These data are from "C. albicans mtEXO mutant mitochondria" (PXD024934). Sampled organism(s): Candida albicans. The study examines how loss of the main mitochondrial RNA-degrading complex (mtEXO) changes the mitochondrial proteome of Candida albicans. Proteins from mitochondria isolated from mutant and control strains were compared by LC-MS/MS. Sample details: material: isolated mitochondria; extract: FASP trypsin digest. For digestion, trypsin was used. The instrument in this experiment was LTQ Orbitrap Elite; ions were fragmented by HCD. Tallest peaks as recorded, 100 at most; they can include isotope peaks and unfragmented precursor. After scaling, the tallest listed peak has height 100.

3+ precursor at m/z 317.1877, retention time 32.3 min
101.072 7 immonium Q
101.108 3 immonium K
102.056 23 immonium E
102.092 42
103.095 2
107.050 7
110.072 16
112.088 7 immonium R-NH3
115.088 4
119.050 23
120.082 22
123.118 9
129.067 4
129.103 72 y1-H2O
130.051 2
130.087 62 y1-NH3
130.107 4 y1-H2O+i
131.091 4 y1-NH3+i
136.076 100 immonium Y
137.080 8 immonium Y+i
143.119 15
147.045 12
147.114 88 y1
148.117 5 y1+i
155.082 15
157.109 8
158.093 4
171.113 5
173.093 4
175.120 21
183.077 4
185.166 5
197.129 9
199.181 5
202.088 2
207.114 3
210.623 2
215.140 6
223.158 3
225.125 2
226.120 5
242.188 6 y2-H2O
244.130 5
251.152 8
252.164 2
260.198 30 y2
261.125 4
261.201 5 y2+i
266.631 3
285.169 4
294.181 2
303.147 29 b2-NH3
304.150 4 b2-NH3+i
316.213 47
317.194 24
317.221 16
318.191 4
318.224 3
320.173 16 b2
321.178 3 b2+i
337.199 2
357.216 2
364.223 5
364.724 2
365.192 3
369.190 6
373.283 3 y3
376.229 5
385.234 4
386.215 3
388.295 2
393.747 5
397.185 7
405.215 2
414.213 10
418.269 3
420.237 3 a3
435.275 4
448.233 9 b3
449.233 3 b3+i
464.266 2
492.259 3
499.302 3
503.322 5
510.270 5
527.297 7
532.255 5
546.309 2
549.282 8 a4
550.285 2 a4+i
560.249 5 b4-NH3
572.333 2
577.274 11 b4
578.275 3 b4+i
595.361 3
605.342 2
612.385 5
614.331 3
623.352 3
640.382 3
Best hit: RYQELLK
ID confidence: confident, 98%
Molecular formula: C43H72N12O12
Mass error: +2.1 ppm
Share of listed intensity explained: 51%
Organism: Candida albicans
Measured neutral mass: 948.541 Da